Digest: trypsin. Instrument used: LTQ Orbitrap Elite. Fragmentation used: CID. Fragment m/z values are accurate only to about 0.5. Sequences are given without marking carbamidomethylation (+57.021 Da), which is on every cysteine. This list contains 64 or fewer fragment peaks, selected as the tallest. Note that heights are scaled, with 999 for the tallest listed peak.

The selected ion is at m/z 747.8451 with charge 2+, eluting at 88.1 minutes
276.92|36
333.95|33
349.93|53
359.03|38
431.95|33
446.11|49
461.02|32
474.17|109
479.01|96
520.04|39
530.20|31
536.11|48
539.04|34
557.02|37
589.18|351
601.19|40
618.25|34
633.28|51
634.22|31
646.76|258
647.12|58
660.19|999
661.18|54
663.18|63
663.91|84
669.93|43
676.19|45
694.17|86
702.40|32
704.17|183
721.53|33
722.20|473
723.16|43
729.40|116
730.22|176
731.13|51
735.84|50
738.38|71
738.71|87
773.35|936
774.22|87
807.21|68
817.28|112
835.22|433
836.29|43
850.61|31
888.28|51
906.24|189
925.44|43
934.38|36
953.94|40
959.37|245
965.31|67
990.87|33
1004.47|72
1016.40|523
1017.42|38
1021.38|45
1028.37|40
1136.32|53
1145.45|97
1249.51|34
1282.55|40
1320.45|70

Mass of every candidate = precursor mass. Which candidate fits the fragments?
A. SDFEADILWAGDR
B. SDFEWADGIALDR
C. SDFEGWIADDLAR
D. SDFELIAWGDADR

Answer: C

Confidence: 0.99
Peak assignments: 349.93 is b3, 359.03 is y3, 461.02 is b4-H2O, 474.17 is y4, 479.01 is b4, 536.11 is b5, 589.18 is y5, 646.76 is y11(2+), 660.19 is y6, 661.18 is y6 M+1, 694.17 is a6, 704.17 is b6-H2O, 722.20 is b6, 723.16 is b6 M+1, 738.71 is precursor-H2O(2+), 773.35 is y7, 774.22 is y7 M+1, 817.28 is b7-H2O, 835.22 is b7, 836.29 is b7 M+1, 888.28 is b8-H2O, 906.24 is b8, 959.37 is y8, 1016.40 is y9, 1017.42 is y9 M+1, 1021.38 is b9, 1136.32 is b10, 1145.45 is y10, 1249.51 is b11, 1320.45 is b12